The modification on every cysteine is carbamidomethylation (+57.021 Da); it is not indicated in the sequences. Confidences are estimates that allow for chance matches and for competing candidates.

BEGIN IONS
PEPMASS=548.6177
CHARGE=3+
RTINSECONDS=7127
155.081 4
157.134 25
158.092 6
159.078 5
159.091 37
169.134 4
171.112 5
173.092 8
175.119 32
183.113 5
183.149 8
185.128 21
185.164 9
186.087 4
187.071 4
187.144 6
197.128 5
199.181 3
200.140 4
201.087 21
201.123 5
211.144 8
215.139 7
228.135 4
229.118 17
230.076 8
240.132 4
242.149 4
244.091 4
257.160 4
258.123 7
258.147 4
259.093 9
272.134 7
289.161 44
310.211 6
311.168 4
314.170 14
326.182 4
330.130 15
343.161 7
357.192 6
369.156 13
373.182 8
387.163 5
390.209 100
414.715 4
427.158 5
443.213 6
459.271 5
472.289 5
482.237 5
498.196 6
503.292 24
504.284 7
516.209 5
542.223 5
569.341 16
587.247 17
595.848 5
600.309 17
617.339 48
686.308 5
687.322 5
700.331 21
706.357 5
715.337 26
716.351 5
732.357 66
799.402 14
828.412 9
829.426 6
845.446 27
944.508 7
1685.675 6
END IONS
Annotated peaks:
157.13 → a(2)
158.09 → y(1)-NH3
159.09 → W immonium
171.11 → internal AV
173.09 → internal AE-CO
175.12 → y(1)
185.13 → b(2)
187.14 → internal LT-CO
197.13 → internal LT-H2O
200.14 → internal NL-CO
201.09 → internal AE
201.12 → internal ID-CO
215.14 → internal LT
228.14 → internal NL
229.12 → internal ID
230.08 → internal DN
258.12 → internal WA
259.09 → internal EE
272.13 → y(3)-NH3
289.16 → y(3)
314.17 → b(3)
330.13 → internal AEE
343.16 → internal IDN
357.19 → internal WAV
369.16 → internal EWA-H2O
373.18 → y(4)-NH3
387.16 → internal EWA
390.21 → y(4)
414.72 → y(8)-NH3²⁺
443.21 → b(4)
503.29 → y(5)
516.21 → internal AEEW
600.31 → y(6)-NH3
617.34 → y(6)
700.33 → b(6)
715.34 → y(7)-NH3
732.36 → y(7)
799.40 → b(7)
828.41 → y(8)-NH3
845.45 → y(8)
944.51 → y(9)
Candidate sequences:
- IAEEWAVIDNLTGGR (confident)
Mods: none
Molecular formula: C72H114N20O24
Calculated mass: 1642.8315 Da
Explained intensity: 79%
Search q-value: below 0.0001
From protein: Non-ribosomal peptide synthetase (SPO0847, Q5LV55)
Location: 853-867
Organism: Ruegeria pomeroyi
Neutral mass: 1642.831 Da
Order taken from the database: I1-A2, W5-A6

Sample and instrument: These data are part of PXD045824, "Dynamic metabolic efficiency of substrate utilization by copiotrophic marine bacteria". Species in the dataset: Alteromonas macleodii and Ruegeria pomeroyi DSS-3. Enzyme used for proteolysis: trypsin. For these measurements the instrument was Orbitrap Fusion.